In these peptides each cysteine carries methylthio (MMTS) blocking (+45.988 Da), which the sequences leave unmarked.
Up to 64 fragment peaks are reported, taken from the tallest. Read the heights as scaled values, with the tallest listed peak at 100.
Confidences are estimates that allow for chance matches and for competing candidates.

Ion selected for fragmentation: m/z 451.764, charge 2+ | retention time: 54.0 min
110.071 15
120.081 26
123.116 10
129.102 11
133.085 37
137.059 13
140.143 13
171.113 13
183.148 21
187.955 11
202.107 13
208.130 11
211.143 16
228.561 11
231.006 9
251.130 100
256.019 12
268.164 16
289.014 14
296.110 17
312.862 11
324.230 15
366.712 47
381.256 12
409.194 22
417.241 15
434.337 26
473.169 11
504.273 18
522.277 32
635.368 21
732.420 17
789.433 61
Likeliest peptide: IGPLIICK
Posterior probability: 0.90
Alternatives: IGPLLICK 0.05
Modifications: only the fixed ones | Theoretical neutral mass: 901.5129 Da | Backbone bonds with an ion: 6 of 7 | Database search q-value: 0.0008 | Neutral mass: 901.513 Da | Cleavage: one end was not made by the enzyme
Labelled peaks (first sequence): y1-18 129.102, b2 171.113, b3 268.164, y2 296.110, internal-PLI 324.230, y6^2 366.712, b4 381.256, y3 409.194, y4 522.277, y5 635.368, y6 732.420, y7 789.433

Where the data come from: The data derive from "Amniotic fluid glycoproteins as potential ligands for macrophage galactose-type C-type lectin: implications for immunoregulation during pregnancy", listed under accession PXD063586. The specimen is from Homo sapiens. The study tests whether human amniotic fluid glycoproteins bind the macrophage galactose-type C-type lectin (MGL, CLEC10A), a possible immunoregulatory route during pregnancy. Amniotic fluid proteins were isolated by MGL pull-down and by the GalNAc-binding lectins WFL and VVL, and identified by LC-MS/MS. MGL-isolated proteins were also separated by gel into fractions. Sample conditions: material: amniotic fluid. Enzyme used for proteolysis: trypsin. Mass spectrometer: Orbitrap Exploris 480.